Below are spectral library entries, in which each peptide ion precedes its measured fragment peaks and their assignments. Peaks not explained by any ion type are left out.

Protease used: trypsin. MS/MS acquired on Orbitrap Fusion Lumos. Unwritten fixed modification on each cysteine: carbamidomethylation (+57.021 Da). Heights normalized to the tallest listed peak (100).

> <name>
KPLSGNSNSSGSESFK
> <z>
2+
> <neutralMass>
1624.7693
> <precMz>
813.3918
"m/z","Abundance [%]","Ion"
"120.081","23","Imm-F"
"129.102","37","y1-H2O"
"130.086","16","y1-NH3"
"147.113","30","y1"
"183.149","29","internal PL-CO"
"209.128","6","b2-NH3"
"211.144","14","internal PL"
"226.155","15","b2"
"294.180","26","y2"
"298.175","11","internal PLS"
"321.227","33","b3-H2O"
"339.238","18","b3"
"381.212","31","y3"
"426.270","8","b4"
"510.253","9","y4"
"654.308","15","y6"
"749.346","16","y15++"
"798.399","7","b8"
"828.375","23","y8"
"942.417","13","y9"
"972.470","6","b10"
"1029.450","24","y10"
"1143.480","9","y11"
"1200.512","22","y12"
"1245.563","9","b13"
"1270.521","13","y13-NH3"
"1287.541","63","y13"
"1314.588","11","b14-H2O"
"1332.596","11","b14"
"1400.626","27","y14"
"1479.655","11","b15"
"1480.665","25","y15-NH3"
"1497.683","26","y15"
"1625.772","100","prec"
//
Confidence in the match: 0.99

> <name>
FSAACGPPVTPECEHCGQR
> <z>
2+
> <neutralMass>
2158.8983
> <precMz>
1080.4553
"m/z","Abundance [%]","Ion"
"120.081","5","Imm-F"
"127.087","4","internal GP-CO"
"133.042","4","Imm-C(cam)"
"155.081","5","internal GP"
"175.118","4","y1"
"217.097","8","b2-H2O"
"218.058","3","internal CG"
"252.134","4","internal GPP"
"288.134","18","b3-H2O"
"294.181","7","internal PPV"
"306.144","7","b3"
"315.110","5","internal CGP"
"349.186","3","a4"
"351.200","4","internal GPPV"
"360.199","7","y3"
"377.179","4","b4"
"395.230","8","internal PPVT"
"520.227","10","y4"
"657.288","18","y5"
"735.316","3","y12++"
"775.335","3","y13-NH3++"
"786.331","4","y6"
"946.361","13","y7"
"1155.428","7","y9-NH3"
"1172.453","100","y9"
"1256.484","3","y10-NH3"
"1273.498","38","y10"
"1372.566","6","y11"
"1469.629","28","y12"
"1566.675","59","y13"
"1623.688","14","y14"
//
Confidence in the match: 0.99

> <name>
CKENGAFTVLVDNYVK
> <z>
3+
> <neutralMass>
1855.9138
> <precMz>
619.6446
"m/z","Abundance [%]","Ion"
"120.081","80","Imm-F"
"129.102","10","y1-H2O"
"147.112","10","y1"
"173.128","23","internal TV-CO"
"201.123","12","internal TV"
"329.144","10","internal VDN"
"393.139","14","internal DNY"
"492.207","20","internal VDNY"
"523.287","21","y4"
"638.314","42","y5"
"643.252","17","b6-NH3"
"660.273","42","b6"
"737.382","85","y6"
"807.344","22","b7"
"850.465","100","y7"
"890.377","63","b8-H2O"
"908.392","15","b8"
"949.533","28","y8"
//
Confidence in the match: 0.99

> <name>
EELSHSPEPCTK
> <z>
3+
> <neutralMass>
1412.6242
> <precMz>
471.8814
"m/z","Abundance [%]","Ion"
"102.055","16","a1"
"110.071","20","Imm-H"
"129.102","43","y1-H2O"
"130.085","10","y1-NH3"
"147.112","27","y1"
"225.098","51","internal SH"
"230.147","10","y2-H2O"
"231.099","13","a2"
"241.081","22","b2-H2O"
"253.125","12","y4++"
"258.090","32","internal PC"
"408.194","18","y3"
"469.215","15","y8-H2O++"
"505.244","100","y4"
"665.290","19","b6-H2O"
"731.336","22","y6"
"818.371","27","y7"
"1042.460","23","y9"
//
Confidence in the match: 0.99